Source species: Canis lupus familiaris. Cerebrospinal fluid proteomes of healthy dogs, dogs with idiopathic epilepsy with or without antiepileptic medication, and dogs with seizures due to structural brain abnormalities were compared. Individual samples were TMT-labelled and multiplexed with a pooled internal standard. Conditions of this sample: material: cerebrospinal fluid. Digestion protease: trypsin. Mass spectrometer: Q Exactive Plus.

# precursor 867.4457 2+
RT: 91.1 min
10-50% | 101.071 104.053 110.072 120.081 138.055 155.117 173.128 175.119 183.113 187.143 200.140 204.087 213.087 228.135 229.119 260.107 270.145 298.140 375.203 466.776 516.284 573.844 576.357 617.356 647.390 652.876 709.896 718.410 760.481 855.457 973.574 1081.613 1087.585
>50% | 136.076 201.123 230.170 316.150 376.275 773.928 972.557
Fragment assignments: 104.05 immonium M; 173.13 a2; 183.11 b2-H2O; 201.12 b2; 230.17 intact tag; 298.14 b3-H2O; 316.15 b3; 376.28 y1; 576.36 y3; 647.39 y4; 760.48 y5; 972.56 y7; 1087.59 y8
Best hit: SLDLSMDPDLAAEK[TMT6plex]
Confidence: 99%
Mods: a TMT 6/10/11-plex tag on K14; Molecular formula: C71[13C]4H125N16[15N]O27S; Monoisotopic mass: 1732.8756 Da; Explained intensity: 41%; Backbone bonds with an ion: 8 of 13; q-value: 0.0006; Species: Canis lupus